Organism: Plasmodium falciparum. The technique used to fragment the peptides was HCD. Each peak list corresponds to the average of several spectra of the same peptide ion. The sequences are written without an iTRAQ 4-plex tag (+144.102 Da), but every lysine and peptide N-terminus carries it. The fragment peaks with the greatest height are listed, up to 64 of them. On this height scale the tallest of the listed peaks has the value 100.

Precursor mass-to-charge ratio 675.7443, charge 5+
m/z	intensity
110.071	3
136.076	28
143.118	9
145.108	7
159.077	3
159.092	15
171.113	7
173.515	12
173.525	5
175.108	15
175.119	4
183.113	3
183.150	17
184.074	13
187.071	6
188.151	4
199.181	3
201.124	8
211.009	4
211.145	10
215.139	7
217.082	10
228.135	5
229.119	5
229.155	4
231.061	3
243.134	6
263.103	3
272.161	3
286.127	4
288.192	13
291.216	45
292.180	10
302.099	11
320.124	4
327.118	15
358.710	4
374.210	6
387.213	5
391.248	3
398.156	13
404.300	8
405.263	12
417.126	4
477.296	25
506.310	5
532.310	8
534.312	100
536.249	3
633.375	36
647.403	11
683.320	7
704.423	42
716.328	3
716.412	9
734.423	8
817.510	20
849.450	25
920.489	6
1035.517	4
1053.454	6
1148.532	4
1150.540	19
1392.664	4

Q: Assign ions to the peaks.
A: 291.22 -> y1+, 477.30 -> y2+, 647.40 -> y4+, 704.42 -> y5+, 817.51 -> y6+, 292.18 -> b1+, 405.26 -> b2+, 534.31 -> b3+, 633.38 -> b4+, 734.42 -> b5+, 849.45 -> b6+, 920.49 -> b7+, 1035.52 -> b8+, 1150.54 -> b9+, 1392.66 -> b11+, 716.41 -> b5-H2O+, 506.31 -> a3+, 143.12 -> int. GI-CO, 159.08 -> int. DA-CO, 171.11 -> int. GI, 183.11 -> int. VT-H2O, 183.15 -> int. PI-CO, 187.07 -> int. DA, 201.12 -> int. VT, 211.15 -> int. PI, 215.14 -> int. IE-CO, 217.08 -> int. TD, 228.14 -> int. GLG, 229.12 -> int. EV, 231.06 -> int. DD, 243.13 -> int. IE, 263.10 -> int. FD, 302.10 -> int. DAD, 320.12 -> int. FDG, 374.21 -> int. PIY, 417.13 -> int. DADD, 136.08 -> immonium Y, 159.09 -> immonium W, 145.11 -> whole tag

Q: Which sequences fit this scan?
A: FIEVTDADDLEPIYSGSEFDGILGLGWK
P(correct): 99%

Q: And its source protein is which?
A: Plasmepsin IV (PMIV, Q8IM16), residues 223 to 250.

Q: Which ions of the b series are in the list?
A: b1, b2, b3, b4, b5, b6, b7, b8, b9 and b11.

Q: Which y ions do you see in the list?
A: y1, y2, y4, y5 and y6.